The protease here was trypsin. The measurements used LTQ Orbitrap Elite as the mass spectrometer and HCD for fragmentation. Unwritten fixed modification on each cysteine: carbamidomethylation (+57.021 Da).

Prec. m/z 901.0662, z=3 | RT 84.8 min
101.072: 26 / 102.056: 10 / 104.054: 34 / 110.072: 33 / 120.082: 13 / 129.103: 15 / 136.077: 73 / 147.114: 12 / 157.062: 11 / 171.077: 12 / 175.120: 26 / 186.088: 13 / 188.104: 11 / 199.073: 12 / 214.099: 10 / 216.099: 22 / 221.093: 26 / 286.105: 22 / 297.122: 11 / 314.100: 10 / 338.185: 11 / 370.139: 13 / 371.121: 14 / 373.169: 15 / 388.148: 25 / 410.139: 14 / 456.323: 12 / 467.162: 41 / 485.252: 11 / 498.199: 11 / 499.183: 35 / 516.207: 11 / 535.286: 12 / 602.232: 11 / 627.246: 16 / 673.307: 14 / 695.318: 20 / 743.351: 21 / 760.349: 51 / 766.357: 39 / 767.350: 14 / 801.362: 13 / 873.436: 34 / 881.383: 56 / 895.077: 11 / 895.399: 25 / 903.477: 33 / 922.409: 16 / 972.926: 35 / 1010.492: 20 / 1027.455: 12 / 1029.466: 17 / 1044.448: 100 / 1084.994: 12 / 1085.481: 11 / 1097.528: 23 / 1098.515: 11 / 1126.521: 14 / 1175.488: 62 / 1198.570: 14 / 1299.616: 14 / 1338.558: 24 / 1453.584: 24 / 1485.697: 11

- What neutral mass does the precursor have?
  It comes to 2700.177 Da, via (m/z − 1.00728) × 3.

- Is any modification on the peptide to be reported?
  None to report.

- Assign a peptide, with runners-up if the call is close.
  #1 QSDGQQLTNEDGETTSHLSGMFYR - 99%

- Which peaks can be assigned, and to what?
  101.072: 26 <a1> / 102.056: 10 <immonium E> / 104.054: 34 <immonium M> / 110.072: 33 <immonium H> / 120.082: 13 <immonium F> / 129.103: 15 <n/a> / 136.077: 73 <immonium Y> / 147.114: 12 <n/a> / 157.062: 11 <n/a> / 171.077: 12 <n/a> / 175.120: 26 <y1> / 186.088: 13 <int GQ> / 188.104: 11 <a2> / 199.073: 12 <b2-NH3> / 214.099: 10 <n/a> / 216.099: 22 <b2> / 221.093: 26 <n/a> / 286.105: 22 <n/a> / 297.122: 11 <n/a> / 314.100: 10 <b3-NH3> / 338.185: 11 <y2> / 370.139: 13 <b4-H2O> / 371.121: 14 <b4-NH3> / 373.169: 15 <n/a> / 388.148: 25 <b4> / 410.139: 14 <n/a> / 456.323: 12 <n/a> / 467.162: 41 <n/a> / 485.252: 11 <y3> / 498.199: 11 <b5-H2O> / 499.183: 35 <b5-NH3> / 516.207: 11 <b5> / 535.286: 12 <n/a> / 602.232: 11 <n/a> / 627.246: 16 <b6-NH3> / 673.307: 14 <y5> / 695.318: 20 <n/a> / 743.351: 21 <y13++> / 760.349: 51 <y6> / 766.357: 39 <n/a> / 767.350: 14 <n/a> / 801.362: 13 <n/a> / 873.436: 34 <y7> / 881.383: 56 <n/a> / 895.077: 11 <prec-H2O+++> / 895.399: 25 <prec-NH3+++> / 903.477: 33 <n/a> / 922.409: 16 <y16++> / 972.926: 35 <y17++> / 1010.492: 20 <y8> / 1027.455: 12 <n/a> / 1029.466: 17 <y18++> / 1044.448: 100 <n/a> / 1084.994: 12 <y19-NH3++> / 1085.481: 11 <n/a> / 1097.528: 23 <y9> / 1098.515: 11 <n/a> / 1126.521: 14 <n/a> / 1175.488: 62 <n/a> / 1198.570: 14 <y10> / 1299.616: 14 <y11> / 1338.558: 24 <n/a> / 1453.584: 24 <n/a> / 1485.697: 11 <y13>

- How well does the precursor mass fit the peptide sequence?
  A theoretical m/z of 901.0647 puts the error at +1.7 ppm.